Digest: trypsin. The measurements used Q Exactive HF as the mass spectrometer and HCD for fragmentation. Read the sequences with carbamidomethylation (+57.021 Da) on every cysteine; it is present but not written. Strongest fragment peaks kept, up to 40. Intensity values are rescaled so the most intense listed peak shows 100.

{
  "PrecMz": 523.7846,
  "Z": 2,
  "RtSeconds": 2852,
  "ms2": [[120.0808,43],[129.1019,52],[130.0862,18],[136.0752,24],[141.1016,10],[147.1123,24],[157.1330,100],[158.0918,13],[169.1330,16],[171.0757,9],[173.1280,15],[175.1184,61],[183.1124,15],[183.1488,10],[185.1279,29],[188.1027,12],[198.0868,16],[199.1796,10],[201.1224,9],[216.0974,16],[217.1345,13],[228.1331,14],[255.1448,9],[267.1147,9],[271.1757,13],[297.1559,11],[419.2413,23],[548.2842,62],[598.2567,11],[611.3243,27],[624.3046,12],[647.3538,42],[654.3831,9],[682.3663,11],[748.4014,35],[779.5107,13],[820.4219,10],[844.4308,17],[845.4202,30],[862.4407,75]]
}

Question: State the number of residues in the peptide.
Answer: A total of 9 residues.

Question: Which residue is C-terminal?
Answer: R, that is, arginine.

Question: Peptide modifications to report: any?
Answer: None to report.

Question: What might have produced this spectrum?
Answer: QLGVTEMLR
Chance of being right: 90%
Not ruled out: QLGTVEMLR - 5%

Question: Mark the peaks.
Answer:
mz,ion
158.0918,y(1)-NH3
175.1184,y(1)
271.1757,a(3)
419.2413,y(3)
548.2842,y(4)
748.4014,y(6)

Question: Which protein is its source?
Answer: Tubulin polyglutamylase complex subunit 1 (Tpgs1, Q99MS8), residues 53 to 61.

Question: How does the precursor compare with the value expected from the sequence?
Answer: The theoretical value, m/z 523.7868, yields a relative error of -4.2 ppm.

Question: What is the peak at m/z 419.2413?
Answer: m/z 419.2413 represents y(3), namely the last 3 residues (MLR), charge 1+.

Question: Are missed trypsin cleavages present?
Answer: No missed sites.